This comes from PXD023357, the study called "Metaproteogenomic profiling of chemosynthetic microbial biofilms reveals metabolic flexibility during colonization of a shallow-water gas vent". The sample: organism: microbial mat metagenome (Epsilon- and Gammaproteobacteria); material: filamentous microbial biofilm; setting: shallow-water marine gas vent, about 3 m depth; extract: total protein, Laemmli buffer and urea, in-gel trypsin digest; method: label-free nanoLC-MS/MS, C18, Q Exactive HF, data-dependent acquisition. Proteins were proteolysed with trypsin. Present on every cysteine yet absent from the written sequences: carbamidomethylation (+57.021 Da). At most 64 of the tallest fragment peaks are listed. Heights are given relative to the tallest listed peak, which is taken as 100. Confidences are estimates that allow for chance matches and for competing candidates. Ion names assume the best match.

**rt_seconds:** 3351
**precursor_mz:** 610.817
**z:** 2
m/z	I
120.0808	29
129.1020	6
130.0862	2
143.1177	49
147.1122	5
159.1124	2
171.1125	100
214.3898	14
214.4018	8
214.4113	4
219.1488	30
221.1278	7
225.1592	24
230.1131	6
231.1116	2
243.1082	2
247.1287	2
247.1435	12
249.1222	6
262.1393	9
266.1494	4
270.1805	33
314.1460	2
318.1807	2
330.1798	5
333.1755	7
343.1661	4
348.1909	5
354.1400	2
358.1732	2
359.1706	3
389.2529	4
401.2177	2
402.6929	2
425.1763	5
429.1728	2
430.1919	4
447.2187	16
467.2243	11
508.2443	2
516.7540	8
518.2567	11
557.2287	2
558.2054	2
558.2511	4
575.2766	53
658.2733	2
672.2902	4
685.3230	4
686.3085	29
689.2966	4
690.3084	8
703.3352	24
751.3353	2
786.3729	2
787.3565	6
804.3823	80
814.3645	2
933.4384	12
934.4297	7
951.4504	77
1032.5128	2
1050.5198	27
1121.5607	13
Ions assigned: 147.1122 = y1; 262.1393 = y2; 333.1755 = y3; 447.2187 = y4; 518.2567 = y5; 575.2766 = y6; 703.3352 = y7; 804.3823 = y8; 402.6929 = y8(2+); 951.4504 = y9; 1050.5198 = y10; 1121.5607 = y11; 171.1125 = b2; 270.1805 = b3; 129.1020 = y1-H2O; 130.0862 = y1-NH3; 430.1919 = y4-NH3; 558.2511 = y6-NH3; 685.3230 = y7-H2O; 686.3085 = y7-NH3; 343.1661 = y7-H2O(2+); 786.3729 = y8-H2O; 787.3565 = y8-NH3; 933.4384 = y9-H2O; 934.4297 = y9-NH3; 467.2243 = y9-H2O(2+); 1032.5128 = y10-H2O; 516.7540 = y10-H2O(2+); 143.1177 = a2; 219.1488 = int VF-CO; 221.1278 = int FT-CO; 230.1131 = int TQ; 231.1116 = int FT-H2O; 243.1082 = int GAN; 247.1435 = int VF; 249.1222 = int FT; 314.1460 = int GANA; 318.1807 = int AVF; 330.1798 = int VFT-H2O; 348.1909 = int VFT; 358.1732 = int TQGA; 120.0808 = imm(F)
Possible sequences:
  VAVFTQGANADK [high]
Modified residues: none
Elemental formula: C53H85N15O18
Matched intensity: 87%
Backbone bonds with an ion: 11 of 11
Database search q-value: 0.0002
Observed mass: 1219.619 Da